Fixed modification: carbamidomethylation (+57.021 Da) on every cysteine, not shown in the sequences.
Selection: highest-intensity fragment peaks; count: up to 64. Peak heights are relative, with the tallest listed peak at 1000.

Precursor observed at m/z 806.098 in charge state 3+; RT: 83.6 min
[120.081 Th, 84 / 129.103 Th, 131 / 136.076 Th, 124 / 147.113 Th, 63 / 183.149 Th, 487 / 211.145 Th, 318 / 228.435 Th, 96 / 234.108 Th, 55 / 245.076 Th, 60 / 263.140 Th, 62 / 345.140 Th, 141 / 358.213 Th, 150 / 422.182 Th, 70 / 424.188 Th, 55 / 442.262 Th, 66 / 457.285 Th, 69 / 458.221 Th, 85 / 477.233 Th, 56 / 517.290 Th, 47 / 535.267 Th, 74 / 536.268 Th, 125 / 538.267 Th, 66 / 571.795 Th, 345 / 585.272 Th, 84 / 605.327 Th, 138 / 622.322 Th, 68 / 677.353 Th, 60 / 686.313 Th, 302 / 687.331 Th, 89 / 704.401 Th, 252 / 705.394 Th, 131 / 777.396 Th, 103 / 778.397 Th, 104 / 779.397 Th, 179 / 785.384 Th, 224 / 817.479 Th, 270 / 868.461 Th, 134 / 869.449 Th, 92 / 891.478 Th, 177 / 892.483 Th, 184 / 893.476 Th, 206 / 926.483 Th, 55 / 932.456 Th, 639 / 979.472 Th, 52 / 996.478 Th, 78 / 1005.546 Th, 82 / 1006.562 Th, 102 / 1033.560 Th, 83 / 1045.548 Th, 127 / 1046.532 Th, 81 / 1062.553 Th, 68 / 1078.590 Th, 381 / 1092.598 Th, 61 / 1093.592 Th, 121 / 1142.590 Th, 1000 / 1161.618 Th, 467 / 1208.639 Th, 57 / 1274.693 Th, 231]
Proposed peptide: VKDVYVITDQIPIFVTM(+15.99)YQK (firm, 99%)
PTMs: oxidation on M17
Formula: C113H178N24O32S
Cleavages seen: 13 of 19
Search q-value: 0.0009
Protein: Transmembrane glycoprotein NMB (Gpnmb, Q6P7C7)
Taxon: Rattus norvegicus
Order not shown by the fragments: V1-V4, T8-D9, M17-Q19
What each peak is:
- 120.081: immonium F
- 129.103: y1-H2O
- 136.076: immonium Y
- 147.113: y1
- 211.145: b2-NH3
- 263.140: int. VY
- 345.140: int. TDQ
- 358.213: int. PIF
- 442.262: b4
- 458.221: y7-NH3++
- 477.233: int. DVYV
- 517.290: b9++
- 571.795: y9++
- 585.272: y4
- 605.327: b5
- 622.322: y5-CH4SO
- 686.313: y5
- 704.401: b6
- 785.384: y6
- 817.479: b7
- 868.461: y7-CH4SO
- 932.456: y7
- 1033.560: b9
- 1045.548: y8
- 1062.553: b18-H2O++
- 1078.590: y9-CH4SO
- 1142.590: y9
- 1161.618: b10
- 1208.639: p++
- 1274.693: b11

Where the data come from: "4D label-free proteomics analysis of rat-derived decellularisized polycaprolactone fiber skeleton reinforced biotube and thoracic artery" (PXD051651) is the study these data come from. Organism of origin: Rattus norvegicus. Decellularized scaffolds trypsin-digested; peptides separated on EASY-nLC 1000 nano-UHPLC, NSI ionization, analysed label-free (4D) on Orbitrap Exploris 480. Experimental condition: material: decellularized polycaprolactone fiber reinforced biotube. The protease here was trypsin. Fragment ions were generated by HCD.